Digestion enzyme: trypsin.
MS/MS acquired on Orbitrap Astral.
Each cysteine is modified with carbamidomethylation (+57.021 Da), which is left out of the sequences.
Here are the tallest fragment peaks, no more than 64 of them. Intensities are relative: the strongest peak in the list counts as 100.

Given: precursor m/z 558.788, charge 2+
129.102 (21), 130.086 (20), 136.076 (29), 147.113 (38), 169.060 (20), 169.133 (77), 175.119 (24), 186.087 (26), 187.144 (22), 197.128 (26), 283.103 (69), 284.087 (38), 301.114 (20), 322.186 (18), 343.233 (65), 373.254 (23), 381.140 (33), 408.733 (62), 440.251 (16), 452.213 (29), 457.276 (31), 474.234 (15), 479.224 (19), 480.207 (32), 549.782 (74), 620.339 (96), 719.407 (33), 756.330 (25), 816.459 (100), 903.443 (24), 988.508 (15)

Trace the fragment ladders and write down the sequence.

The precursor ion (m/z 558.788, charge 2+) has a neutral mass of 1115.561 Da.

y-ion ladder, read starting at the C-terminus, from H2O plus a proton (19.018):
y1 147.113: +128.095 = K
y3 343.233: +196.120 = a gap consistent with P + V
y4 457.276: +114.043 = N
y5 620.339: +163.063 = Y
y6 719.407: +99.068 = V
y7 816.459: +97.052 = P
y9 988.508: +172.049 = a gap consistent with D + G
Beyond the last y ion, up to the whole peptide (MH+): 128.06 = Q

b-ion series, N-terminus onward, starting at 1.007 (a proton):
b2 186.087: +185.080 = a gap consistent with A + N, or G + Q
b3 301.114: +115.027 = D

Joining the ladders at b 186.087 and y 988.508: 57.02 = G

Combined: QGDPVYN<gap 196.120>K. These steps give only the mass of each gap.

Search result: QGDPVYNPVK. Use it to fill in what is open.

PV accounts for the 196.120 gap (calc. 196.121).
Whole peptide: calculated 1115.561 Da, measured 1115.561.

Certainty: high, 99%
Peak assignments: 147.113 = y1, 343.233 = y3, 457.276 = y4, 620.339 = y5, 719.407 = y6, 816.459 = y7, 408.733 = y7^2+, 988.508 = y9, 186.087 = b2, 301.114 = b3, 129.102 = y1-18, 130.086 = y1-17, 440.251 = y4-17, 169.060 = b2-17, 283.103 = b3-18, 284.087 = b3-17, 381.140 = b4-17, 479.224 = b5-18, 480.207 = b5-17, 756.330 = b7-18, 549.782 = prec-18^2+, 169.133 = internal PV-28, 197.128 = internal PV, 474.234 = internal PVYN, 136.076 = immonium Y